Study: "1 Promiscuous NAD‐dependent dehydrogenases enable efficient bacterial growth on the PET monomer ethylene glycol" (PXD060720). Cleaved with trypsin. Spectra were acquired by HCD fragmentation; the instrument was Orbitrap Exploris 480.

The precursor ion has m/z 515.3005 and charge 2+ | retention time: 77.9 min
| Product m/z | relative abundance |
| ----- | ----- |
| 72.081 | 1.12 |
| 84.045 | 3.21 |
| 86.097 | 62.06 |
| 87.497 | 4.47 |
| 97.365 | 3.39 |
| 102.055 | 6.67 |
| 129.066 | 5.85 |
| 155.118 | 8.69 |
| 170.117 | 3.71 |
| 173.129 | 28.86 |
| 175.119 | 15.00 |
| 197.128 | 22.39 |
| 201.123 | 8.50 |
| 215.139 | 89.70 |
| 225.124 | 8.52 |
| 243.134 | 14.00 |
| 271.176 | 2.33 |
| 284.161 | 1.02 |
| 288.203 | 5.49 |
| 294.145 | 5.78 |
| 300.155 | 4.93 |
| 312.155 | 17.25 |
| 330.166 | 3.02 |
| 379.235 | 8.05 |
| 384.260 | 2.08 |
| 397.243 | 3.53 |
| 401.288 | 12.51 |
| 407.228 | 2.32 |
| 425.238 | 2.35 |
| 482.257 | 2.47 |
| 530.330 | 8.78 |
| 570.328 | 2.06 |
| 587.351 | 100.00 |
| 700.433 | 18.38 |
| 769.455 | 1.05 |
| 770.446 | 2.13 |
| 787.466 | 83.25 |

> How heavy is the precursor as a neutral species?
The calculation (m/z − 1.00728) × 2 returns 1028.586 Da.

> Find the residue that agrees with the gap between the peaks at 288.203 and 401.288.
The spacing comes out at 113.085. That corresponds to leucine or isoleucine (L/I), residue mass 113.084.

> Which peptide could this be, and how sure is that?
* EISIGELLR (99%)

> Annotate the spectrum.
84.045 is imm(E-H2O); 86.097 is imm(L/I); 102.055 is a1; 173.129 is int(IS-CO); 175.119 is y1; 201.123 is int(IS); 215.139 is a2; 225.124 is b2-H2O; 243.134 is b2; 271.176 is y2-NH3; 288.203 is y2; 300.155 is int(IGE); 312.155 is b3-H2O; 330.166 is b3; 384.260 is y3-NH3; 401.288 is y3; 425.238 is b4-H2O; 482.257 is b5-H2O; 530.330 is y4; 570.328 is y5-NH3; 587.351 is y5; 700.433 is y6; 769.455 is y7-H2O; 770.446 is y7-NH3; 787.466 is y7